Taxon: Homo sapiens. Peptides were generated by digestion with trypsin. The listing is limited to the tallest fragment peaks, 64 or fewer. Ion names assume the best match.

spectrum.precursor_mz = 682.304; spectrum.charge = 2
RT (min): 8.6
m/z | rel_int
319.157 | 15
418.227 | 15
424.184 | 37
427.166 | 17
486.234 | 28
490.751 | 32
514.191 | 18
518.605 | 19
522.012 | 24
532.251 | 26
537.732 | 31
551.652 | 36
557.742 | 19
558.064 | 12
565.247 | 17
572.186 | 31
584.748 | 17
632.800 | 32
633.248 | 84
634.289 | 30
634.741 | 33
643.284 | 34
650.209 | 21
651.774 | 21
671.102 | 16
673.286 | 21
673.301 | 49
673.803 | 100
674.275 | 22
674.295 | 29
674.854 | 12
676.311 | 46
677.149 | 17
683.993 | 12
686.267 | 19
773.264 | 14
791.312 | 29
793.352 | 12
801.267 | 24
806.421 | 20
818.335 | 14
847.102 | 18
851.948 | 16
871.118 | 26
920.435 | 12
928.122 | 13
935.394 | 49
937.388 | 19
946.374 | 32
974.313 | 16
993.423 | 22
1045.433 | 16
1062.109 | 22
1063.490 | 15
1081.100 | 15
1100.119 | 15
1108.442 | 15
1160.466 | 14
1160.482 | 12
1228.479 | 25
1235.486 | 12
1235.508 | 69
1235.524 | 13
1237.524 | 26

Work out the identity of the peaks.
319.157 = y3 | 418.227 = y4 | 486.234 = b6 | 673.301 = prec-H2O²⁺ | 676.311 = y6 | 935.394 = y9 | 946.374 = b10 | 1045.433 = b11 | 1160.466 = b12 | 1235.508 = y13

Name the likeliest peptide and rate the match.
- KGAGDGSDEEVDGK	99%

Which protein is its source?
Myosin-9 (MYH9, P35579), residues 1937 to 1950.